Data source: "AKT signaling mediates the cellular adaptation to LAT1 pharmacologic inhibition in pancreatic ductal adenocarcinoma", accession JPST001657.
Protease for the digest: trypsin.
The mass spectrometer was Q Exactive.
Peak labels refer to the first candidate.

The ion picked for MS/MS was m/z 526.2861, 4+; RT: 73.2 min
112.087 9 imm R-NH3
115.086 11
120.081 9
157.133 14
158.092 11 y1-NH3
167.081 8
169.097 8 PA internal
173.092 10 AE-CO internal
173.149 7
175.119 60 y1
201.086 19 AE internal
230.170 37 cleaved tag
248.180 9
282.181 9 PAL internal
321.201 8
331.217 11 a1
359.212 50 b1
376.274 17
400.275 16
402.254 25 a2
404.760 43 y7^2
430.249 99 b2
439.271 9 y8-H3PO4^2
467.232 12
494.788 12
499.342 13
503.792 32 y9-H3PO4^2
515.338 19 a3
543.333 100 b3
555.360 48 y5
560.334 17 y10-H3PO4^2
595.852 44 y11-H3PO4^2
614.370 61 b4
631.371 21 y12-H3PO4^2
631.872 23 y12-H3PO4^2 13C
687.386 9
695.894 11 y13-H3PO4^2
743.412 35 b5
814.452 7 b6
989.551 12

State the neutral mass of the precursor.
The value is 2101.115 Da, the product of (m/z − 1.00728) and 4.

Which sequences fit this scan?
(tmt)-EALAEAALES(ph)PRPALVR
Confidence in the match: very strong

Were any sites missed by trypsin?
No site was missed.

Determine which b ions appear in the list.
b1, b2, b3, b4, b5 and b6.

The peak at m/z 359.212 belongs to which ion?
What appears at m/z 359.212 is b1, namely the first residue (E), charge 1+.

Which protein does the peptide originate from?
Na(+)/H(+) exchange regulatory cofactor NHE-RF1 (NHERF1, O14745), residues 271 to 287.